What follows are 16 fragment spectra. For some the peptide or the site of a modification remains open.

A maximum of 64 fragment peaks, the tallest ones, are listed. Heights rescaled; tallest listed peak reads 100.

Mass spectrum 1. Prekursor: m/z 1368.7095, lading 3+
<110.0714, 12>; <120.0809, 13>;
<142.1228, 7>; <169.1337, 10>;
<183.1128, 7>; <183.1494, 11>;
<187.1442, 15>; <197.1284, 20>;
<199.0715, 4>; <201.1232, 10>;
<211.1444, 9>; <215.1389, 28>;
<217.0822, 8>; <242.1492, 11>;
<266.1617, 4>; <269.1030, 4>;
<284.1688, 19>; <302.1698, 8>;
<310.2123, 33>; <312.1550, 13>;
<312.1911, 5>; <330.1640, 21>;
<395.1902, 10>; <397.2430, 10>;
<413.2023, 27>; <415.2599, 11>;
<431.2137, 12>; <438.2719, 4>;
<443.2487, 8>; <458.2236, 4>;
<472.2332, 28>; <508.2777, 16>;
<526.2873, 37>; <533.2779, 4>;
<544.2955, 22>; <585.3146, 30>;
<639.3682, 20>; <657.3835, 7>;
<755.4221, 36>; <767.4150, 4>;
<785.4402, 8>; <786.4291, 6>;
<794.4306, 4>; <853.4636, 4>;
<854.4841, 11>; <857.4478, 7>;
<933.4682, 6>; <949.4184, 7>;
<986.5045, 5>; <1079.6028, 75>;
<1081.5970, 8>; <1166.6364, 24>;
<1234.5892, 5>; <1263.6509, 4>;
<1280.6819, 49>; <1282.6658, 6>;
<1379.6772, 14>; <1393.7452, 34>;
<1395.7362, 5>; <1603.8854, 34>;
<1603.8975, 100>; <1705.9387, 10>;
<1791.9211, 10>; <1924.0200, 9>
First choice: LTLSELQGGSFTITNGGTFGSLMSTPILNSPQVGILGMHK
Posterior probability: 90%
PTMs: none; Elemental formula: C181H295N47O57S2; Protein: Dihydrolipoyllysine-residue succinyltransferase component of 2-oxoglutarate dehydrogenase complex (odhB, P16263); Stretches of unproven order: L1-T2, L3-S4, G8-S10, F11-T25, P26-I27, P31-Q32, G34-I35, G37-M38, H39-K40
Peak annotations:
110.0714  Imm-H
120.0809  Imm-F
183.1128  int(LS-H2O)
183.1494  int(PI-CO)
187.1442  a2
197.1284  b2-H2O
199.0715  int(SE-H2O)
201.1232  int(LS)
211.1444  int(PI)
215.1389  b2
217.0822  int(SE)
242.1492  int(LQ)
266.1617  y2-H2O
284.1688  y2
302.1698  int(TLS)
310.2123  b3-H2O
312.1550  int(LSE-H2O)
312.1911  int(TPI)
330.1640  int(LSE)
397.2430  b4-H2O
415.2599  b4
431.2137  int(TLSE)
438.2719  int(PILN)
443.2487  int(LSEL)
458.2236  int(SELQ)
472.2332  y4
526.2873  b5-H2O
544.2955  b5
585.3146  y5
639.3682  b6-H2O
657.3835  b6
755.4221  y7
767.4150  b7-H2O
785.4402  b7
854.4841  y8
986.5045  b10
1079.6028  y10
1081.5970  y21-H2O^2
1166.6364  y11
1263.6509  y12-NH3
1280.6819  y12
1393.7452  y13
1603.8975  y15

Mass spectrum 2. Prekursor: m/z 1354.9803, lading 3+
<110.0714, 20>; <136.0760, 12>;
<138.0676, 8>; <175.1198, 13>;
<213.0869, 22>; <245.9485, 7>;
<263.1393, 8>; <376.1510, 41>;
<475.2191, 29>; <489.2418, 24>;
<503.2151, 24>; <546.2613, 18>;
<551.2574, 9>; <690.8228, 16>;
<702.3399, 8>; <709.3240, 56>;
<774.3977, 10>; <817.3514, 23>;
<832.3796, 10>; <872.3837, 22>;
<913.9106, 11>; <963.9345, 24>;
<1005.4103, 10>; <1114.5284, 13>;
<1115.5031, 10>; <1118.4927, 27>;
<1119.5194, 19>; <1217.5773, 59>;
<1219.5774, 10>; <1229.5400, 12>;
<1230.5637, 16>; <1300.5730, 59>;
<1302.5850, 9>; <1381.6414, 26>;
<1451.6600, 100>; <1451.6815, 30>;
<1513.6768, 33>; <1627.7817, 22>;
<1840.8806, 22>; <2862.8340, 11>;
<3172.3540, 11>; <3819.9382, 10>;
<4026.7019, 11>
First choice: HGDQIHEMGIVYAPDYVINAGGVINVADELYGYNAER
Posterior probability: 90%
PTMs: none; Elemental formula: C180H268N48O58S; Protein: Leucine dehydrogenase (yqiT, P54531); Stretches of unproven order: H1-I5, H6-E7, M8-G9, P14-D15, V17-I24, N25-V26, E29-L30, G32-Y33, N34-E36
Peak annotations:
110.0714  Imm-H
136.0760  Imm-Y
175.1198  y1
213.0869  int(PD)
263.1393  int(VY)
376.1510  int(PDY)
475.2191  int(PDYV)
489.2418  y4
503.2151  b9^2
551.2574  b5
690.8228  b12^2
702.3399  int(PDYVIN)
709.3240  y6
817.3514  b7
832.3796  b15^2
872.3837  y7
913.9106  b16^2
1005.4103  b9
1114.5284  y9
1118.4927  b10
1217.5773  b11
1229.5400  y10
1300.5730  y11
1381.6414  y12-H2O
1451.6815  b13
1513.6768  y13

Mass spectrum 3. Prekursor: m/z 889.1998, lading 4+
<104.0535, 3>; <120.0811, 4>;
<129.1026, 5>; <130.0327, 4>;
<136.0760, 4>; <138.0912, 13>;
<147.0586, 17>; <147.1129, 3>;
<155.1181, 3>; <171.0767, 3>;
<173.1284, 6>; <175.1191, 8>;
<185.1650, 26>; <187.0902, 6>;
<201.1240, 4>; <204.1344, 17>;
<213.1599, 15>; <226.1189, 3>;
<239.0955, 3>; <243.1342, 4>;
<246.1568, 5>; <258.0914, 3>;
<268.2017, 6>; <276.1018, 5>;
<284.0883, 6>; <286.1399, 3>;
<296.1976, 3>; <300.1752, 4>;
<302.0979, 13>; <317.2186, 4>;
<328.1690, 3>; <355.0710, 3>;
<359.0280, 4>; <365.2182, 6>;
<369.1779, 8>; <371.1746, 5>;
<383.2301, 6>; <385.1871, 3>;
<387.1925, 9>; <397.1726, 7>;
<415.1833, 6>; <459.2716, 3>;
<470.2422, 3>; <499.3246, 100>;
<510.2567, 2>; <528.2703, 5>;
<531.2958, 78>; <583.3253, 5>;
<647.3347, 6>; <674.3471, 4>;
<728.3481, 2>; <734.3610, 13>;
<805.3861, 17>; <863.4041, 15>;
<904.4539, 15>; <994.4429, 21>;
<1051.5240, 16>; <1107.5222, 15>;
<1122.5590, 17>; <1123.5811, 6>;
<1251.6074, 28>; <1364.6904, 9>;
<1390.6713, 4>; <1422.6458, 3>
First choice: no confident match

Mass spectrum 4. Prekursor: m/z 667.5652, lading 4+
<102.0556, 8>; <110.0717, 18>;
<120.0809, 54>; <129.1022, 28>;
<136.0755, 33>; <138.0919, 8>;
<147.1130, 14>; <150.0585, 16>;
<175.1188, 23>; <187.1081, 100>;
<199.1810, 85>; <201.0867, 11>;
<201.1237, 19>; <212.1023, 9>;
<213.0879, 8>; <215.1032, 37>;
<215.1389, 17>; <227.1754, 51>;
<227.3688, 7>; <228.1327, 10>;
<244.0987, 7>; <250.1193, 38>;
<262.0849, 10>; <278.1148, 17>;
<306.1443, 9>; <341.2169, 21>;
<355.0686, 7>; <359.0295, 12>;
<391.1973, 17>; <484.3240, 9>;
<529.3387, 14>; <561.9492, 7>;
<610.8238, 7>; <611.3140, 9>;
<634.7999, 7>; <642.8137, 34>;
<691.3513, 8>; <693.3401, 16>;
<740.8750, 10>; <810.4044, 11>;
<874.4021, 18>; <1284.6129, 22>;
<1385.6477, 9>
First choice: no confident match

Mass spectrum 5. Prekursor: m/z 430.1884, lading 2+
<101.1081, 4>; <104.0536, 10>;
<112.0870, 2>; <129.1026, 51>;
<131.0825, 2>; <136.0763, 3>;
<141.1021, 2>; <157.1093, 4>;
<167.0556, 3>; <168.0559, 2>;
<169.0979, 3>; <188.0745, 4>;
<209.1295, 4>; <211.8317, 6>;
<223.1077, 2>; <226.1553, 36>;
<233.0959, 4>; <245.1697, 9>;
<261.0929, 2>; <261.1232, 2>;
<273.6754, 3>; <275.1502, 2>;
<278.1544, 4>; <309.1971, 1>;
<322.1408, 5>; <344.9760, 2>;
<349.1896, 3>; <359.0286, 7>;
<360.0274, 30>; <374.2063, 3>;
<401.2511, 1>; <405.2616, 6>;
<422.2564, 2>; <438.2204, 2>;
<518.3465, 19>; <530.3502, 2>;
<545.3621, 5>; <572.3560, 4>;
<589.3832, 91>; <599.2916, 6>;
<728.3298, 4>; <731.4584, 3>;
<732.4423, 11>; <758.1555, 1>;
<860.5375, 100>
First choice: MESYAMK
Posterior probability: 45%
Peak annotations:
101.1081  Imm-K
104.0536  Imm-M
129.1026  y1-H2O
136.0763  Imm-Y
233.0959  a2
261.0929  b2
261.1232  y2-NH3
278.1544  y2
349.1896  y3
599.2916  y5
728.3298  y6

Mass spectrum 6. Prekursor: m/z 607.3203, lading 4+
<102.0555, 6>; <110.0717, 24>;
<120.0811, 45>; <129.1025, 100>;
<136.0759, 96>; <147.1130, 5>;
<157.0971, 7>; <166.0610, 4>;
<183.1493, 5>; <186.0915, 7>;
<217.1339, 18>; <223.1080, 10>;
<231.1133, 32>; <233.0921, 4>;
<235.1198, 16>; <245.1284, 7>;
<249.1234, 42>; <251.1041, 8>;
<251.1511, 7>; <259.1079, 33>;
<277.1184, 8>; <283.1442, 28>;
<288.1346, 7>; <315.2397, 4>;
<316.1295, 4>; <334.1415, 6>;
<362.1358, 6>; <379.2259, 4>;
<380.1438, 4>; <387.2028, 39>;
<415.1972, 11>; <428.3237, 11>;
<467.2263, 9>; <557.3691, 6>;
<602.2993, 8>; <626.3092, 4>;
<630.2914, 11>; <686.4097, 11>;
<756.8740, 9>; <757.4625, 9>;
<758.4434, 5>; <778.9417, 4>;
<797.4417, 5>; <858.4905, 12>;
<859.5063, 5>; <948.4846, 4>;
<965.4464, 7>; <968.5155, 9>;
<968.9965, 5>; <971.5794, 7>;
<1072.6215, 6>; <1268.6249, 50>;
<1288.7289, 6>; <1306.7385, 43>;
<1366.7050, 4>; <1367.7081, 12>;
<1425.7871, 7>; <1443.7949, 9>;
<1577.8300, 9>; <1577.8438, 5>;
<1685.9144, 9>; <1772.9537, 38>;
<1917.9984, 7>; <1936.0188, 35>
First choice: unassigned

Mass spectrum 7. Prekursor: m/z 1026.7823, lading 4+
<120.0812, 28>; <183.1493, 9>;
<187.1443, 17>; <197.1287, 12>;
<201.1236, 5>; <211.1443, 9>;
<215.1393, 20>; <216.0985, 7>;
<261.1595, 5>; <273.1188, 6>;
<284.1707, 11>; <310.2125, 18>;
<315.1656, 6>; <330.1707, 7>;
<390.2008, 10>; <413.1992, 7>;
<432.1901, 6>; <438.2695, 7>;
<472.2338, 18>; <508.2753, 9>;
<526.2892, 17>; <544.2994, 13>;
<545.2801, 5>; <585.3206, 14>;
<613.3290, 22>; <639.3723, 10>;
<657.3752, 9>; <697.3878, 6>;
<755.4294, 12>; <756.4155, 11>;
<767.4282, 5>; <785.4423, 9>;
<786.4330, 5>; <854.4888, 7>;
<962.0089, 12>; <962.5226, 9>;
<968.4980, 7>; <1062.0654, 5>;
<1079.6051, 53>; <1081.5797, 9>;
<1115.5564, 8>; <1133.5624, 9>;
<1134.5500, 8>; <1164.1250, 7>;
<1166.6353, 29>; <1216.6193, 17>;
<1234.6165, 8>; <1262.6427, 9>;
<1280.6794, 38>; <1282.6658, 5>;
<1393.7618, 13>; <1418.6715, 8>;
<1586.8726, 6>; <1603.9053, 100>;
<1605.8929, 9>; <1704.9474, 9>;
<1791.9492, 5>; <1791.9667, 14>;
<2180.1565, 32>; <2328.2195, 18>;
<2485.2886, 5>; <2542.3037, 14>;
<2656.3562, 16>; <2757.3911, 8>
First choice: LTLSELQGGSFTITNGGTFGSLMSTPILNSPQVGILGMHK
Posterior probability: 99%
PTMs: none; Elemental formula: C181H295N47O57S2; Protein: Dihydrolipoyllysine-residue succinyltransferase component of 2-oxoglutarate dehydrogenase complex (odhB, P16263); Stretches of unproven order: L1-T2, L3-E5, G8-F11, G17-T18, S21-L22, P26-I27, P31-Q32, G34-I35, G37-M38, H39-K40
Peak annotations:
120.0812  Imm-F
183.1493  int(PI-CO)
187.1443  a2
197.1287  b2-H2O
201.1236  int(LS)
211.1443  int(PI)
215.1393  b2
216.0985  int(TN)
273.1188  int(TNG)
284.1707  y2
310.2125  b3-H2O
315.1656  int(LNS)
438.2695  int(PILN)
472.2338  y4
526.2892  b5-H2O
544.2994  b5
585.3206  y5
639.3723  b6-H2O
657.3752  b6
697.3878  y13^2
755.4294  y7
767.4282  b7-H2O
785.4423  b7
854.4888  y8
962.0089  y18^2
968.4980  b10-H2O
1062.0654  y20^2
1079.6051  y10
1081.5797  y21-H2O^2
1115.5564  b11-H2O
1133.5624  b11
1164.1250  y22^2
1166.6353  y11
1216.6193  b12-H2O
1234.6165  b12
1262.6427  y12-H2O
1280.6794  y12
1393.7618  y13
1586.8726  y15-NH3
1603.9053  y15
1704.9474  y16
1791.9667  y17
2180.1565  y21
2485.2886  y24
2542.3037  y25
2656.3562  y26
2757.3911  y27

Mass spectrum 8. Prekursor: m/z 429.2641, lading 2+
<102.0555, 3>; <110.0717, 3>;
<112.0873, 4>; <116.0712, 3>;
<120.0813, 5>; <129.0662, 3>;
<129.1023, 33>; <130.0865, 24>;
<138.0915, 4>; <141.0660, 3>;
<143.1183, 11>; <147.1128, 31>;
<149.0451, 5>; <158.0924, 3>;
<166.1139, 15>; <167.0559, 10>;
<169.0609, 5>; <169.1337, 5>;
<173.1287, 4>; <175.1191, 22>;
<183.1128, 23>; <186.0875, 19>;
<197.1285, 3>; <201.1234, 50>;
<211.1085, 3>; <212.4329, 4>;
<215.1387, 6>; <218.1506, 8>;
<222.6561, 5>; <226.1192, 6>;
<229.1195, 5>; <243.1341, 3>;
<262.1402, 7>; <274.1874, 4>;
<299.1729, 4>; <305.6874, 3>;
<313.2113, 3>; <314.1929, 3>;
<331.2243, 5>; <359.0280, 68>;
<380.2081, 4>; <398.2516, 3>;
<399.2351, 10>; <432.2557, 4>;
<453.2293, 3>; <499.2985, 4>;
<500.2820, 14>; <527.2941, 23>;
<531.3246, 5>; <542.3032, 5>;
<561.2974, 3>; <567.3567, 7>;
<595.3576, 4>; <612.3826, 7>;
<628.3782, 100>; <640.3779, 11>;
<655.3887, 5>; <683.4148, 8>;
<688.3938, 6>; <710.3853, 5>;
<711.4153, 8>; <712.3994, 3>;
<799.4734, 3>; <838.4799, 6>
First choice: (ac)-ISRQLAK
Posterior probability: 70%
Peak annotations:
112.0873  Imm-R-NH3
129.1023  y1-H2O
130.0865  y1-NH3
147.1128  y1
201.1234  y2-NH3
215.1387  a2
218.1506  y2
243.1341  b2
398.2516  int(RQL)
399.2351  b3
499.2985  a4
527.2941  b4
612.3826  a5
640.3779  b5
711.4153  b6

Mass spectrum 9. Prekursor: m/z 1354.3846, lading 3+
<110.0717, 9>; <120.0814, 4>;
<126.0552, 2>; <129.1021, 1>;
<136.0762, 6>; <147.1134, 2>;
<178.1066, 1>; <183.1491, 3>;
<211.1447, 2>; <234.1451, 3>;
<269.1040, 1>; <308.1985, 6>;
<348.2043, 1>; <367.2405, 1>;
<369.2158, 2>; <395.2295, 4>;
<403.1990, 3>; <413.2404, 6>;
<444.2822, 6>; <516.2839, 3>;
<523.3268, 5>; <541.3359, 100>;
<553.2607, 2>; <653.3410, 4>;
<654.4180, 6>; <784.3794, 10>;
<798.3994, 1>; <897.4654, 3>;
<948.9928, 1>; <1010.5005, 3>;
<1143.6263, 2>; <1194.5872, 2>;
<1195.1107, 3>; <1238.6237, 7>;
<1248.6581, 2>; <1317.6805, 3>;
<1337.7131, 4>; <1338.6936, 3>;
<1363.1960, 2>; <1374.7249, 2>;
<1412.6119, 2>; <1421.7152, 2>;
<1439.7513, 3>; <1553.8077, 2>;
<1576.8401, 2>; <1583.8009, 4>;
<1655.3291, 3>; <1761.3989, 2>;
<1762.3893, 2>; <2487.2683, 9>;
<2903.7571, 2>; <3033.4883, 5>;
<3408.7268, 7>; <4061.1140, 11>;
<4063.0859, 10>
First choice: AAYPIHMINNIVTPSMAGHPSAIVFLTADAFGVLPPISK
Posterior probability: 90%
PTMs: none; Elemental formula: C188H294N46O50S2; Protein: Phosphoenolpyruvate carboxykinase (ATP) (pckA, P54418); Stretches of unproven order: A1-P4, N9-I11, T13-A28, A30-V33, P36-I37
Peak annotations:
110.0717  Imm-H
120.0814  Imm-F
129.1021  y1-H2O
136.0762  Imm-Y
147.1134  y1
183.1491  int(PI-CO)
211.1447  int(PI)
234.1451  y2
308.1985  int(LPP)
348.2043  int(PIH)
369.2158  int(PSAI)
395.2295  int(PPIS)
403.1990  b4
444.2822  y4
516.2839  b5
523.3268  y5-H2O
541.3359  y5
653.3410  b6
654.4180  y6
784.3794  b7
897.4654  b8
1143.6263  y11
1238.6237  b11
1337.7131  b12
1421.7152  b13-NH3
3033.4883  b29

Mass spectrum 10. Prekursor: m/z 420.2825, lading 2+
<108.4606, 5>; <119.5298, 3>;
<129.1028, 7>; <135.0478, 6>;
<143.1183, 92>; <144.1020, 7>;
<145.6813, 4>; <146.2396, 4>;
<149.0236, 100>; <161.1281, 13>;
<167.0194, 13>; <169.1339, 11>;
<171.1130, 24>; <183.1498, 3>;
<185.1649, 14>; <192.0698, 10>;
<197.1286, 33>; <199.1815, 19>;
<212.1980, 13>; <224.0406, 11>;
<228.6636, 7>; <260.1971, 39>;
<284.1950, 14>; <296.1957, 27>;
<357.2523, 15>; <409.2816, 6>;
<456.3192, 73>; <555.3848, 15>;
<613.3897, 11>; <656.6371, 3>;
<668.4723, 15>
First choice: unidentified

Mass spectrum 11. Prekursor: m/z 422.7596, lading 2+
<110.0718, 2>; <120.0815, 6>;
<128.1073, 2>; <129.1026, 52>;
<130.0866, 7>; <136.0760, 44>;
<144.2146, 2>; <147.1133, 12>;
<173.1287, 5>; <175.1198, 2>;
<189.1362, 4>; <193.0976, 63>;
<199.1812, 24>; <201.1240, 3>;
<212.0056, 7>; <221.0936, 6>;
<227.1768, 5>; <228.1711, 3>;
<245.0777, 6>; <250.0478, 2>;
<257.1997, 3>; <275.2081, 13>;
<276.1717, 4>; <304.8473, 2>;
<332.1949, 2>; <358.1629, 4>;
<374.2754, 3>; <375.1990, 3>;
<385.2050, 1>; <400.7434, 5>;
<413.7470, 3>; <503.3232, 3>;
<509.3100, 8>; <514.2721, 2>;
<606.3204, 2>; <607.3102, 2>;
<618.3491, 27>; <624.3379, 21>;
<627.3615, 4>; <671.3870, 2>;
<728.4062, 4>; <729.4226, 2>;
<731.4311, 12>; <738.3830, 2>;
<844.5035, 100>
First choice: IIDEVKK
Posterior probability: 98%
PTMs: none; Elemental formula: C38H69N9O12; Protein: Probable ATP-dependent helicase YpvA (ypvA, P50831); Stretches of unproven order: none
Peak annotations:
129.1026  y1-H2O
130.0866  y1-NH3
147.1133  y1
199.1812  a2
227.1768  b2
257.1997  y2-H2O
275.2081  y2
358.1629  int(IDE)
374.2754  y3
503.3232  y4
618.3491  y5
731.4311  y6

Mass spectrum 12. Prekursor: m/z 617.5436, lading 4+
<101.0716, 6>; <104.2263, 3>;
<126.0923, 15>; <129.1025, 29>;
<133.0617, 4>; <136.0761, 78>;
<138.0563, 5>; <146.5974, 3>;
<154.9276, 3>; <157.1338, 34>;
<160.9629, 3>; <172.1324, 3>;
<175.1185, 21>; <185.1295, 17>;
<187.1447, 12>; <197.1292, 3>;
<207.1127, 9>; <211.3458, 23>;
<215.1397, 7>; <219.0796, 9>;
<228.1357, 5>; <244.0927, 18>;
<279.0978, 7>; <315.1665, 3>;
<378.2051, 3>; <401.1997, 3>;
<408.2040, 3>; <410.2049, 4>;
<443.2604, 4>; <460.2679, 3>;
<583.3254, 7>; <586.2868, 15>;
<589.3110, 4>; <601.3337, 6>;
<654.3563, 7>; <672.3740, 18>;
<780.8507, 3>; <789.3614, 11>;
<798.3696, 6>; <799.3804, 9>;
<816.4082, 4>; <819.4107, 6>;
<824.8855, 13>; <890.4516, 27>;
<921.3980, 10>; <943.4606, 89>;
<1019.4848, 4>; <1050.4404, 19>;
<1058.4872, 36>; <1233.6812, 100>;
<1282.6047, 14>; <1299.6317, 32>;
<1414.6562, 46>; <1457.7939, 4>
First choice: unknown

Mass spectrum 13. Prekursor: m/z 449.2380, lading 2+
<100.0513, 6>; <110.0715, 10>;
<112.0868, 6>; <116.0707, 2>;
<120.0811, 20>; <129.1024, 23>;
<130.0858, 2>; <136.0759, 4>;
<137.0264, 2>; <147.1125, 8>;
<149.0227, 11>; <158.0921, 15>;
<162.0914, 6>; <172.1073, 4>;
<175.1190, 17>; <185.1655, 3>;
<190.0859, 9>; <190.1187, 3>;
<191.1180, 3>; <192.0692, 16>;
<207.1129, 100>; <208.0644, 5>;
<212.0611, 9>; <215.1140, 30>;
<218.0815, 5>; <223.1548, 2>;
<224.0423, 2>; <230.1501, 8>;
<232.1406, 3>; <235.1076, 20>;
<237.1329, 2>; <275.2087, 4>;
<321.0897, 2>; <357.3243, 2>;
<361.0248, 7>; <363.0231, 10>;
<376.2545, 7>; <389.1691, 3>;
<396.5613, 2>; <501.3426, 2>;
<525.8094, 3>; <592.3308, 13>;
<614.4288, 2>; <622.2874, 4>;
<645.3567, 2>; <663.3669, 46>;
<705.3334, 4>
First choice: SFASETKK
Posterior probability: 85%
PTMs: none; Elemental formula: C39H64N10O14; Protein: Probable cell division protein WhiA (whiA, O06975); Stretches of unproven order: S1-F2, S4-E5
Peak annotations:
120.0811  Imm-F
129.1024  y1-H2O
130.0858  y1-NH3
147.1125  y1
207.1129  a2
230.1501  int(TK)
235.1076  b2
275.2087  y2
376.2545  y3
389.1691  int(ASET)
592.3308  y5
645.3567  y6-H2O
663.3669  y6

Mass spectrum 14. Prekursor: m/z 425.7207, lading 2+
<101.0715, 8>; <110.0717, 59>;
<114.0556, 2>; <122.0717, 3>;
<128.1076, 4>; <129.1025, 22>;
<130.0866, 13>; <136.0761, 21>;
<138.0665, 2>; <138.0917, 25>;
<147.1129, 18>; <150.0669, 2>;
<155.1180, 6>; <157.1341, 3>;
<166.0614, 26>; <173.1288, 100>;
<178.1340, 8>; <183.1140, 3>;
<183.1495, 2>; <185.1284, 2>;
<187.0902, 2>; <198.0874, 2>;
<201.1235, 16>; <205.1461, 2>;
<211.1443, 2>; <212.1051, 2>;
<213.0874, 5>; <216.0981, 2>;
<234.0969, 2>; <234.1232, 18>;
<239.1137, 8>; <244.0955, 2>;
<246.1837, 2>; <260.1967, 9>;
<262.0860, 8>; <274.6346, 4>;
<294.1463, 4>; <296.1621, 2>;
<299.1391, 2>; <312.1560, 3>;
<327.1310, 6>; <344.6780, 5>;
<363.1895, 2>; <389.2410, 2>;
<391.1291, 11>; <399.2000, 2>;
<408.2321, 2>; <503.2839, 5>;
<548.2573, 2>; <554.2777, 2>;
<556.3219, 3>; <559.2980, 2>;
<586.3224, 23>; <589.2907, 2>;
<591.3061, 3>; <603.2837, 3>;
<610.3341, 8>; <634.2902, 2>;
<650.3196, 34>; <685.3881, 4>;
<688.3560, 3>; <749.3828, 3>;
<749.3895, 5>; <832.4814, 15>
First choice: TVM(ox)NELK
Posterior probability: 95%
PTMs: oxidation on M3; Elemental formula: C35H63N9O13S; Protein: Phosphopentomutase (drm, P46353); Stretches of unproven order: none
Peak annotations:
129.1025  y1-H2O
130.0866  y1-NH3
147.1129  y1
173.1288  a2
183.1140  b2-H2O
201.1235  b2
260.1967  y2
389.2410  y3
391.1291  int(M(ox)NE)
503.2839  y4
586.3224  y5-CH4SO
650.3196  y5
685.3881  y6-CH4SO
749.3895  y6

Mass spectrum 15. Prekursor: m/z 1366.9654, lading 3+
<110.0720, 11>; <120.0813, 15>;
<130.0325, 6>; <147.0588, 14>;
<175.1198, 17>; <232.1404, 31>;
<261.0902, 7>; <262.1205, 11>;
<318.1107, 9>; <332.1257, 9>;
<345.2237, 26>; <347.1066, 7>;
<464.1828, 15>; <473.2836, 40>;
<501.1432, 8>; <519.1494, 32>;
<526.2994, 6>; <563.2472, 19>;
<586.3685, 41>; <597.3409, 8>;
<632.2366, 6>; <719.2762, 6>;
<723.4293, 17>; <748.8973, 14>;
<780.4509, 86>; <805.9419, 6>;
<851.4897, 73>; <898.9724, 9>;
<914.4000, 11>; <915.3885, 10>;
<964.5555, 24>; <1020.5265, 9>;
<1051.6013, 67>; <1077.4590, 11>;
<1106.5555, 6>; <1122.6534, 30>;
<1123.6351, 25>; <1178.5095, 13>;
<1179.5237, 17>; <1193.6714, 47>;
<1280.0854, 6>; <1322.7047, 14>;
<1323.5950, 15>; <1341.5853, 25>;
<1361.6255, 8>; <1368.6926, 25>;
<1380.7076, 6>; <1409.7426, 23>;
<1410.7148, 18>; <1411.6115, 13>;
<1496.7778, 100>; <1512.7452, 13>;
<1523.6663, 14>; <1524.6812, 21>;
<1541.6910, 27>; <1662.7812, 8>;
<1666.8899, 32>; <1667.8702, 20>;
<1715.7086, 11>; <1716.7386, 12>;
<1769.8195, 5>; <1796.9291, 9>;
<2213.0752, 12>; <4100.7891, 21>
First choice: DSFNVVDHYTYSIC[+71.0371]GDGDLMEGISSEAASLAGHLQLGR
Posterior probability: 90%
Protein: Transketolase (tkt, P45694)
Peak annotations:
110.0720  Imm-H
120.0813  Imm-F
175.1198  y1
232.1404  y2
261.0902  int(ME)
262.1205  int(FN)
318.1107  int(MEG)
332.1257  b3-H2O
345.2237  y3
464.1828  b4
473.2836  y4
526.2994  y10^2
563.2472  b5
586.3685  y5
597.3409  y12^2
723.4293  y6
748.8973  y15^2
780.4509  y7
851.4897  y8
914.4000  b8
964.5555  y9
1020.5265  y20^2
1051.6013  y10
1077.4590  b9
1106.5555  y22^2
1122.6534  y11
1178.5095  b10
1193.6714  y12
1322.7047  y13
1341.5853  b11
1409.7426  y14
1496.7778  y15
1523.6663  b13-H2O
1524.6812  b13-NH3
1541.6910  b13
1666.8899  y17
1715.7086  b14

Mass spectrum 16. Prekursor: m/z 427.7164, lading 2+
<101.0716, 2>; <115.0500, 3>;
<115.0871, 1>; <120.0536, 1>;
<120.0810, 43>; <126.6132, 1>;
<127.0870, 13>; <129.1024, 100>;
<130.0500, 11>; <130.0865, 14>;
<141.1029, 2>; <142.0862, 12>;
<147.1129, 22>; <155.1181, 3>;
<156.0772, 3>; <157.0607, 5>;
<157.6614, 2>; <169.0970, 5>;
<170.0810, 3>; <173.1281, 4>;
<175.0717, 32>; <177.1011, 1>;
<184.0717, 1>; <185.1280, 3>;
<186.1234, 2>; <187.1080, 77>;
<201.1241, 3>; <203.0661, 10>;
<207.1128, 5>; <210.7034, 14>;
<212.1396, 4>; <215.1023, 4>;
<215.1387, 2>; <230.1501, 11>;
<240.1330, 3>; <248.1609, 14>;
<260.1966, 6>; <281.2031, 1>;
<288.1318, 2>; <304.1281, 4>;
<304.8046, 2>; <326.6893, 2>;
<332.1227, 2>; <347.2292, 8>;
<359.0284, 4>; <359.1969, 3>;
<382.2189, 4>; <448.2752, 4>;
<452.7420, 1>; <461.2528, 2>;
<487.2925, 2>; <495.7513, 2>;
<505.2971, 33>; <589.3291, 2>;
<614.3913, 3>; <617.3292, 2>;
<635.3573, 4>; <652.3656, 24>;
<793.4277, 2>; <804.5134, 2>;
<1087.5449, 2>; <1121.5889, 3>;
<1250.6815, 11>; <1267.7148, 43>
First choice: DSFGTVTK
Posterior probability: 98%
PTMs: none; Elemental formula: C37H59N9O14; Protein: Cryptic catabolic NAD-specific glutamate dehydrogenase GudB (gudB, P50735); Stretches of unproven order: D1-S2
Peak annotations:
120.0810  Imm-F
129.1024  y1-H2O
130.0865  y1-NH3
147.1129  y1
175.0717  a2
203.0661  b2
230.1501  y2-H2O
248.1609  y2
326.6893  y6^2
332.1227  b3-H2O
347.2292  y3
448.2752  y4
487.2925  y5-H2O
505.2971  y5
652.3656  y6

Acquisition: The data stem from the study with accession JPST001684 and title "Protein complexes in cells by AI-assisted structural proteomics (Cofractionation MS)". Organism(s): Bacillus subtilis subsp. subtilis str. 168. The protease here was trypsin. MS/MS acquired on Q Exactive.